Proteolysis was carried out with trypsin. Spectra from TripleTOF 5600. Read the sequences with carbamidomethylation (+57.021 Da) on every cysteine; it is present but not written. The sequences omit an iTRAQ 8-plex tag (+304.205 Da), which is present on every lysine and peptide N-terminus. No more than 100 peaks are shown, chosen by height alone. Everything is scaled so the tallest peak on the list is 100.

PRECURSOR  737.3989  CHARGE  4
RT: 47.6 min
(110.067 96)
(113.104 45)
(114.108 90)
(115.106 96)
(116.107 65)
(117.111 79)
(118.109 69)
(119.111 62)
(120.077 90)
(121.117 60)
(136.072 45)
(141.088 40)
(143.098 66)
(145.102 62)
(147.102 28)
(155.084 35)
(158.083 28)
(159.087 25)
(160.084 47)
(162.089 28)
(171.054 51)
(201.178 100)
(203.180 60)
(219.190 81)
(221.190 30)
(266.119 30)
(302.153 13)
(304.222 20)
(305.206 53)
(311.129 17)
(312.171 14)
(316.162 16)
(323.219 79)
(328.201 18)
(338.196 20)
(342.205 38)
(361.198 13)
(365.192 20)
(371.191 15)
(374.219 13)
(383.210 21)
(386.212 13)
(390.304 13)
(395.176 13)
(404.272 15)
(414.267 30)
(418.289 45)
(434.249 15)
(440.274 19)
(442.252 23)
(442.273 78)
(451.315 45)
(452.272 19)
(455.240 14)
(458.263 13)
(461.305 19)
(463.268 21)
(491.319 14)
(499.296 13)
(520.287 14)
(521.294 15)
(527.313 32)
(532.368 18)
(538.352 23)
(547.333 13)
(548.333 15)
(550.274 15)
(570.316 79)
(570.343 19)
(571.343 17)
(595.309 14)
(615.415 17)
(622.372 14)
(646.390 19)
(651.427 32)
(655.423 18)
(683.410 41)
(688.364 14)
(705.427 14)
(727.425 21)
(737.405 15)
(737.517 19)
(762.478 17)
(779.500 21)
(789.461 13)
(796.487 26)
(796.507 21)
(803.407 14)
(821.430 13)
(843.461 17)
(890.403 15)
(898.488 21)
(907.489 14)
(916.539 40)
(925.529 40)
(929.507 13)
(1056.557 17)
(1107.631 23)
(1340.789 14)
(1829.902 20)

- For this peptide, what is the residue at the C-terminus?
  K = lysine.

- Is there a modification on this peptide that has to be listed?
  None to report.

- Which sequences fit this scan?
  HQILEQAVEDYAETVHQLSK
Reliability: firm

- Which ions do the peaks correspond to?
  115.106 -> reporter ion, 114.108 -> reporter ion, 117.111 -> reporter ion, 570.316 -> b2, 442.273 -> b1, 118.109 -> reporter ion, 116.107 -> reporter ion, 119.111 -> reporter ion, 121.117 -> reporter ion, 113.104 -> reporter ion, 136.072 -> immonium Y, 451.315 -> y1, 683.410 -> b3, 916.539 -> y5, 925.529 -> b5, 342.205 -> b3^2, 527.313 -> b6^2, 651.427 -> y3, 414.267 -> a1, 538.352 -> y2, 1107.631 -> b7-NH3, 463.268 -> b5^2, 796.507 -> b4, 779.500 -> y4, 655.423 -> a3, 762.478 -> y4-NH3, 499.296 -> y6-H2O^2